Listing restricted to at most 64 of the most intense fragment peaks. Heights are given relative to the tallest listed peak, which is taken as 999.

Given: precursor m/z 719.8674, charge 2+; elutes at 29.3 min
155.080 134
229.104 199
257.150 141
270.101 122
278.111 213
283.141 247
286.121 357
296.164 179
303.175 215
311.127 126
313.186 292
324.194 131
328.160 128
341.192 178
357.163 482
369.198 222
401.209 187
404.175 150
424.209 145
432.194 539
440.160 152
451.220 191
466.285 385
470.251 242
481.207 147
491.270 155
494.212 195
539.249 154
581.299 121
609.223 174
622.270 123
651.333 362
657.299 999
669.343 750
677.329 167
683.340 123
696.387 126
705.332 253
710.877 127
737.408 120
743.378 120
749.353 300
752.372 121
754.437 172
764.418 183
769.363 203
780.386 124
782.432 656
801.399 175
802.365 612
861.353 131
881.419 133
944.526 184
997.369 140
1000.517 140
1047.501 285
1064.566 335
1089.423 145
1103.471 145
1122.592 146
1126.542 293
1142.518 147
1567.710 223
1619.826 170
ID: QALPMGALPQGPMQ (prob. 0.90)
Elemental formula: C62H103N17O18S2 | Error: +6.5 ppm | Intensity explained: 46% | Bond coverage: 6 of 13 | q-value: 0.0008 | Organism: Homo sapiens | Stretches of unproven order: Q1-L3, P4-A7, P9-Q10, M13-Q14
Marked peaks: y2+ (278.11) | PQG internal (283.14) | PMG internal (286.12) | b3-NH3+ (296.16) | b3+ (313.19) | y3-H2O+ (357.16) | y4+ (432.19) | PMGAL internal (470.25) | b7-H2O+ (651.33) | y6+ (657.30) | b7+ (669.34) | p-H2O++ (710.88) | a8+ (754.44) | b8-H2O+ (764.42) | b8+ (782.43) | y9-NH3+ (881.42) | b11-NH3+ (1047.50) | b11+ (1064.57) | y11+ (1126.54)

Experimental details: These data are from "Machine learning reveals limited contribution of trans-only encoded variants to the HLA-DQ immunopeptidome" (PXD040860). The sample was prepared from Homo sapiens. The sample: run type: fraction series; strain: IHW09075; material: HLA-homozygous B lymphoblastoid cells; medium: RPMI with 15% fetal bovine serum and sodium pyruvate; extract: HLA-DQ-bound peptides (SPVL3 antibody affinity eluate); fraction: RP-HPLC fraction 22. Protease treatment was omitted before the peptides were measured. These spectra were measured on TripleTOF 5600.